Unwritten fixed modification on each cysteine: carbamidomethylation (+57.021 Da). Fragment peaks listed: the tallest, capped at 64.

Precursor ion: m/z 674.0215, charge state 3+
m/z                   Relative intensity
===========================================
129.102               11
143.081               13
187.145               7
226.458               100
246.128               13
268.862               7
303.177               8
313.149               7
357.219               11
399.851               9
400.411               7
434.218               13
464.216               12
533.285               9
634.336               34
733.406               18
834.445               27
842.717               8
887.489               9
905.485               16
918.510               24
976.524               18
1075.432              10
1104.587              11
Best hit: AALTQASSSVQAATVTVMGAR
Posterior probability: 99%
Other possibilities: none found
Calculated monoisotopic mass: 2019.0419 Da | Precursor error: +0.4 ppm | Intensity explained: 47% | Cleavages seen: 11 of 20 | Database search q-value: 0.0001 | Measured neutral mass: 2019.043 Da | Stretches of unproven order: L3-T4, Q5-V10, G19-R21
Annotation: b2 143.081; y3 303.177; b4 357.219; y4 434.218; y5 533.285; y6 634.336; y7 733.406; y8 834.445; y9-H2O 887.489; y9 905.485; y10 976.524; y11 1104.587

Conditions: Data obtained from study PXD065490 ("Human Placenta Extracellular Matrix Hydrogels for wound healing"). Organism of origin: Homo sapiens. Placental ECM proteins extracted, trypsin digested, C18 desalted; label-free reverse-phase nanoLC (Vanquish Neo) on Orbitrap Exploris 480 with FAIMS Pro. The peptides result from digestion with trypsin. Acquisition was done on Orbitrap Exploris 480.